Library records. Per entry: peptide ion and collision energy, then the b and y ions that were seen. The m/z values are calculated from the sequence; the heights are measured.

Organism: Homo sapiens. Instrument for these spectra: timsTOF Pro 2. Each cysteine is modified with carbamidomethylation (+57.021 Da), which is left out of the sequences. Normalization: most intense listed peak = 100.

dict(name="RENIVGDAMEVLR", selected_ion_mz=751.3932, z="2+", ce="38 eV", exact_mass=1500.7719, x=[513.278, 718.392, 833.419, 855.432, 986.472, 989.508, 1214.583], I=[100, 17, 49, 78, 69, 18, 29], label=["b4", "y6", "y7", "b8", "b9", "y9", "b11"])

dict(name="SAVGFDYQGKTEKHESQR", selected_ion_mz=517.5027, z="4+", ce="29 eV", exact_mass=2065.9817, x=[303.178, 328.659, 390.210, 392.707, 507.752, 519.252, 571.799, 600.310, 656.311, 664.339, 706.346, 745.871, 784.406, 803.384, 876.919, 905.429, 913.449, 1014.496, 1199.613], I=[8, 100, 39, 38, 27, 84, 26, 69, 60, 46, 13, 30, 57, 66, 28, 41, 82, 22, 30], label=["y2", "y5(2+)", "y3", "y6(2+)", "y8(2+)", "y4", "y9(2+)", "y10(2+)", "y5", "y11(2+)", "b13(2+)", "y12(2+)", "y6", "y13(2+)", "y14(2+)", "y15(2+)", "y7", "y8", "y10"])

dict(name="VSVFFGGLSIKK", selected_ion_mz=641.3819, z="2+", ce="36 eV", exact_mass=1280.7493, x=[388.292, 475.324, 588.408, 645.429, 702.451, 849.519, 996.588, 1095.656, 1182.688], I=[30, 100, 24, 47, 97, 83, 66, 10, 22], label=["y3", "y4", "y5", "y6", "y7", "y8", "y9", "y10", "y11"])

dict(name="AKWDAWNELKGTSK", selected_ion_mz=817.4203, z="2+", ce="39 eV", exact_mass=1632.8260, x=[386.219, 392.214, 501.246, 520.309, 572.283, 633.393, 758.362, 762.436, 876.479, 1001.448, 1062.558, 1114.532, 1133.595, 1242.627, 1248.622, 1434.701], I=[33, 31, 64, 29, 100, 90, 13, 15, 13, 46, 32, 14, 27, 54, 28, 29], label=["b3", "y4", "b4", "y5", "b5", "y6", "b6", "y7", "y8", "b8", "y9", "b9", "y10", "b10", "y11", "y12"])

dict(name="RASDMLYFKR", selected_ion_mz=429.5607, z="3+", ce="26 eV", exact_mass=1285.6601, x=[315.178, 430.204, 450.282, 561.245, 613.346, 674.329, 726.430, 837.392], I=[69, 100, 48, 91, 78, 19, 98, 76], label=["b3", "b4", "y3", "b5", "y4", "b6", "y5", "b7"])

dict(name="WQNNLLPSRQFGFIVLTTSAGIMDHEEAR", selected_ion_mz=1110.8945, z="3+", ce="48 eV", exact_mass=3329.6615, x=[375.199, 429.188, 504.241, 529.240, 564.759, 769.399, 887.368, 900.981, 1008.047, 1057.473, 1111.549, 1137.605, 1237.644, 1281.642, 1316.590, 1417.638, 1441.734, 1530.722, 1578.782, 1588.802], I=[44, 17, 17, 23, 28, 52, 17, 47, 34, 32, 100, 47, 23, 34, 19, 22, 9, 21, 10, 33], label=["y3", "b3", "y4", "y9(2+)", "y10(2+)", "b6", "y7", "b15(2+)", "b17(2+)", "y9", "y20(2+)", "b20(2+)", "b10", "y23(2+)", "y12", "y13", "b12", "y14", "b28(2+)", "b13"])

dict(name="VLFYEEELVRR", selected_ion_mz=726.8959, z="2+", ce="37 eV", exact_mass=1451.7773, x=[360.228, 430.288, 652.334, 672.415, 801.458, 930.500, 1093.564, 1122.572, 1240.632, 1278.673], I=[64, 47, 40, 65, 100, 44, 87, 64, 18, 22], label=["b3", "y3", "b5", "y5", "y6", "y7", "y8", "b9", "y9", "b10"])

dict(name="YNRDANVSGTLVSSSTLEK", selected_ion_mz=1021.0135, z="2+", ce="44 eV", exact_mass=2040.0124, x=[620.279, 751.383, 850.452, 1208.637, 1290.644, 1652.787], I=[26, 26, 33, 74, 31, 100], label=["b5", "y7", "y8", "y12", "b12", "b16"])

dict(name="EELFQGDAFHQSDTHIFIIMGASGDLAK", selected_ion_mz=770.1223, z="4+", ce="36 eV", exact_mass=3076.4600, x=[259.092, 331.234, 372.177, 503.282, 519.245, 590.314, 661.352, 718.373, 736.900, 787.424, 849.413, 952.483, 962.498, 1021.012, 1075.582, 1115.034, 1130.065, 1209.065, 1216.089, 1222.650, 1335.734, 1374.124], I=[36, 58, 100, 42, 53, 21, 39, 59, 84, 74, 72, 37, 32, 10, 8, 65, 41, 39, 26, 8, 10, 33], label=["b2", "y3", "b3", "y5", "b4", "y6", "y7", "y8", "y14(2+)", "y15(2+)", "y9", "y18(2+)", "y10", "y19(2+)", "y11", "b19(2+)", "y21(2+)", "b21(2+)", "y23(2+)", "y12", "y13", "b25(2+)"])

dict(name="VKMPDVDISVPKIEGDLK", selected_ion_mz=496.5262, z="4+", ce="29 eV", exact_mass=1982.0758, x=[228.171, 543.314, 561.288, 670.359, 674.372, 785.386, 899.520], I=[48, 100, 29, 65, 34, 11, 12], label=["b2", "y10(2+)", "y5", "b6", "y6", "b7", "y8"])

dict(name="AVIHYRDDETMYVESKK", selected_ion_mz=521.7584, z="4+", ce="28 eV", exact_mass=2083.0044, x=[275.208, 284.197, 362.240, 421.256, 428.227, 485.741, 491.282, 493.255, 550.262, 590.351, 600.786, 666.306, 740.420, 747.838, 753.414, 884.455, 900.915, 970.474, 1099.517, 1200.564, 1331.605], I=[34, 15, 52, 56, 13, 45, 99, 18, 70, 65, 100, 27, 7, 7, 56, 7, 15, 7, 40, 40, 26], label=["y2", "b3", "y3", "b4", "b7(2+)", "b8(2+)", "y4", "y8(2+)", "b9(2+)", "y5", "b10(2+)", "b11(2+)", "b6", "b12(2+)", "y6", "y7", "y14(2+)", "b8", "b9", "b10", "b11"])

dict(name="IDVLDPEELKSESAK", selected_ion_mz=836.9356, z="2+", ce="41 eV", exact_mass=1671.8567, x=[328.187, 434.225, 441.271, 521.257, 556.298, 653.350, 762.436, 782.393, 891.478, 1020.521, 1024.520, 1117.573, 1232.600, 1345.685, 1444.753, 1559.780], I=[59, 15, 47, 72, 32, 15, 100, 66, 16, 14, 31, 76, 53, 31, 15, 28], label=["b3", "y4", "b4", "y5", "b5", "b6", "y7", "b7", "y8", "y9", "b9", "y10", "y11", "y12", "y13", "y14"])